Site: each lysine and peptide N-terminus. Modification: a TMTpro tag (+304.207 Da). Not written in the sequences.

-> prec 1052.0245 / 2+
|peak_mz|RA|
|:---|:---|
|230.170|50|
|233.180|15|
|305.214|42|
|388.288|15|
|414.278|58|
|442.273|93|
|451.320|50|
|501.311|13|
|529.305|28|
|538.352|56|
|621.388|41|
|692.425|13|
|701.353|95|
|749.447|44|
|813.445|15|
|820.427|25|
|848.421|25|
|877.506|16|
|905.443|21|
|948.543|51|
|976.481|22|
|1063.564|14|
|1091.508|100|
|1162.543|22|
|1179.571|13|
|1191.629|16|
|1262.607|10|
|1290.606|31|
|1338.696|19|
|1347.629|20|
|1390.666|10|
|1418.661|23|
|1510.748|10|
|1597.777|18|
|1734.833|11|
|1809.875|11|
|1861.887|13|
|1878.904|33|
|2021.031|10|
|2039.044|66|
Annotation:
451.320,y(1) +K
538.352,y(2) +S
813.445,y(5) +GAM[Oxidation]
442.273,b(1) +H
529.305,b(2) +S
701.353,b(4) +GD
848.421,b(5) +F
905.443,b(6) +G
976.481,b(7) +A
1091.508,b(8) +D
1162.543,b(9) +A
1290.606,b(10) +Q
1347.629,b(11) +G
1418.661,b(12) +A
621.388,y(3)-CH4SO
692.425,y(4)-CH4SO
749.447,y(5)-CH4SO
877.506,y(6)-CH4SO
948.543,y(7)-CH4SO
1063.564,y(8)-CH4SO
1191.629,y(10)-CH4SO
1338.696,y(11)-CH4SO
1510.748,y(13)-CH4SO
1597.777,y(14)-CH4SO
414.278,a(1)
501.311,a(2)
820.427,a(5)
1262.607,a(10)
1390.666,a(12)
305.214,tag ion
Top hit: HSGDFGADAQGAM[Oxidation]SK
Reliability: 0.99
Could also be: none
Modifications: oxidation on M13 | Error: -0.2 ppm | Share of listed intensity explained: 81% | Bonds covered: 13 of 14 | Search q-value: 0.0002 | Species: Mus musculus | Residues the ladder does not order: G3-D4

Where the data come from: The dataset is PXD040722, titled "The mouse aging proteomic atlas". The sample was prepared from Mus musculus. Conditions of this sample: strain: C57BL/6J; genotype: wild type; mixed in run: ages 6, 15, 24 and 30 months. Digestion: trypsin. Mass spectrometer: Orbitrap Fusion Lumos.